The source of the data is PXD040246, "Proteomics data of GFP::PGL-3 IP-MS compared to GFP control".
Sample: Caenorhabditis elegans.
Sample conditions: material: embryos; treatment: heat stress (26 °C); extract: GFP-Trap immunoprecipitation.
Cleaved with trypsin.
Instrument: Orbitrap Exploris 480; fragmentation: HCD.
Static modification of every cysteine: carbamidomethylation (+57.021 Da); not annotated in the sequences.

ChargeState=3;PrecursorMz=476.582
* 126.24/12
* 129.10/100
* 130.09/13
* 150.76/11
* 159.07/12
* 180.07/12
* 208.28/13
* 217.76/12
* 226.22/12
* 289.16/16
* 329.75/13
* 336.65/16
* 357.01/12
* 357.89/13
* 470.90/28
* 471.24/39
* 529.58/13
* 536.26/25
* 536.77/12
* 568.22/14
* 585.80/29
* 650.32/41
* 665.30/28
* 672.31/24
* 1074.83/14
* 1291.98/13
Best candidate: KEVGDKVHECVK, probability 0.90
Modified residues: only the fixed ones
Molecular formula: C60H102N18O20S
Calculated monoisotopic mass: 1426.7238 Da
Share of listed intensity explained: 58%
Bond coverage: 4 of 11
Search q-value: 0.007
Residues whose order the peaks leave open: G4-V7, H8-K12
Ions assigned: 129.10 [y1-H2O] | 130.09 [y1-NH3] | 336.65 [y5(2+)] | 470.90 [precursor-NH3(3+)] | 471.24 [precursor-NH3(3+)+i] | 536.26 [y9(2+)] | 585.80 [y10(2+)] | 650.32 [y11(2+)] | 672.31 [y5]